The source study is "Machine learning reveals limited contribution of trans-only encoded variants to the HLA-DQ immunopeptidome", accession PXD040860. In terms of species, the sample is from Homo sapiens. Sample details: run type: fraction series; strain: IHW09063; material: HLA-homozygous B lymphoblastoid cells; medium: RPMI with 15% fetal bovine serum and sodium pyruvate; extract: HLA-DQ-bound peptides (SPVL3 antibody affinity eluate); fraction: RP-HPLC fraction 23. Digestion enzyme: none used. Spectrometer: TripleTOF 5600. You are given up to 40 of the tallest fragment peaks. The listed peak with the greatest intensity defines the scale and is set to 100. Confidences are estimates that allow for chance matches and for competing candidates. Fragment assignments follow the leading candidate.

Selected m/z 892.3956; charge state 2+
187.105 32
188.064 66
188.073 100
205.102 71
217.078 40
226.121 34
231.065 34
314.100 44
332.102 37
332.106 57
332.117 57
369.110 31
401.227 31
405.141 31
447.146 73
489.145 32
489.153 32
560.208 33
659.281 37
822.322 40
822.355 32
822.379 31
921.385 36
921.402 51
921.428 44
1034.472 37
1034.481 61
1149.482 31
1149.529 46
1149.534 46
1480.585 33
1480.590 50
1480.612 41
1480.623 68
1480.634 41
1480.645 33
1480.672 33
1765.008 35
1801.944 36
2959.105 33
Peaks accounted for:
ion	m/z
y1	205.102
b2	231.065
DSE-H2O internal	314.100
DSE internal	332.106
b4-H2O	447.146
b7	822.322
b8	921.402
b9	1034.481
b10	1149.529
b13	1480.612
Potential peptides:
1. DDSFDKNVLDSEDVW (prob. 99%)
Chemical formula: C77H110N18O31; Calculated mass: 1782.7584 Da; Precursor error: +10.2 ppm; Bond coverage: 7 of 14; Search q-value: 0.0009; Protein's organism: Homo sapiens; Measured neutral mass: 1782.777 Da